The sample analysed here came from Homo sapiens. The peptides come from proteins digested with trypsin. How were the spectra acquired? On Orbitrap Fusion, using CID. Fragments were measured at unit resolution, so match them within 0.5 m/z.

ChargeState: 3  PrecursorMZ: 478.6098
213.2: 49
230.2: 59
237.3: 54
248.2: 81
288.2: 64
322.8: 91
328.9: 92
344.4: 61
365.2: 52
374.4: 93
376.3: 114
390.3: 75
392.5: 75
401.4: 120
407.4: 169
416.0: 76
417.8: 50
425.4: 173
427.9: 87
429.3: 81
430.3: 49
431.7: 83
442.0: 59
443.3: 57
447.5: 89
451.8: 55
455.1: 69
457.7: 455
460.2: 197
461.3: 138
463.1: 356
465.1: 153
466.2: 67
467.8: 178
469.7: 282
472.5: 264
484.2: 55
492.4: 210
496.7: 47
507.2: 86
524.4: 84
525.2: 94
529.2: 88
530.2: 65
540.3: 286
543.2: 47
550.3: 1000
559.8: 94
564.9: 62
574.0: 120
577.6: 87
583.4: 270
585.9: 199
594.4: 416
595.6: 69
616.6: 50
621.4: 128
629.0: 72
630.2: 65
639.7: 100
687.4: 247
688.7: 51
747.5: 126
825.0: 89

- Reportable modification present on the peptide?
  Yes. On the peptide: a TMT 6/10/11-plex tag on the N-terminus and acetylation on K4.

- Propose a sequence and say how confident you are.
  (tmt)-ISFK(ac)FDHLR
Reliability: probable, 95%

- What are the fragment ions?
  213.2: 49 y(3)(2+)
230.2: 59 unknown
237.3: 54 unknown
248.2: 81 unknown
288.2: 64 y(2)
322.8: 91 unknown
328.9: 92 unknown
344.4: 61 y(5)(2+)
365.2: 52 unknown
374.4: 93 b(4)(2+)
376.3: 114 unknown
390.3: 75 unknown
392.5: 75 unknown
401.4: 120 unknown
407.4: 169 unknown
416.0: 76 unknown
417.8: 50 unknown
425.4: 173 y(3)
427.9: 87 unknown
429.3: 81 y(6)(2+)
430.3: 49 unknown
431.7: 83 unknown
442.0: 59 unknown
443.3: 57 unknown
447.5: 89 unknown
451.8: 55 unknown
455.1: 69 unknown
457.7: 455 unknown
460.2: 197 unknown
461.3: 138 unknown
463.1: 356 unknown
465.1: 153 unknown
466.2: 67 unknown
467.8: 178 unknown
469.7: 282 unknown
472.5: 264 unknown
484.2: 55 unknown
492.4: 210 unknown
496.7: 47 unknown
507.2: 86 unknown
524.4: 84 unknown
525.2: 94 unknown
529.2: 88 unknown
530.2: 65 unknown
540.3: 286 y(4)
543.2: 47 unknown
550.3: 1000 unknown
559.8: 94 unknown
564.9: 62 unknown
574.0: 120 b(7)(2+)
577.6: 87 b(3)
583.4: 270 unknown
585.9: 199 unknown
594.4: 416 unknown
595.6: 69 unknown
616.6: 50 unknown
621.4: 128 unknown
629.0: 72 unknown
630.2: 65 unknown
639.7: 100 unknown
687.4: 247 y(5)
688.7: 51 unknown
747.5: 126 b(4)
825.0: 89 unknown

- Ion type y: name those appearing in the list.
  y2, y3, y4, y5 and y6.

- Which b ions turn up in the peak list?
  b3, b4 and b7.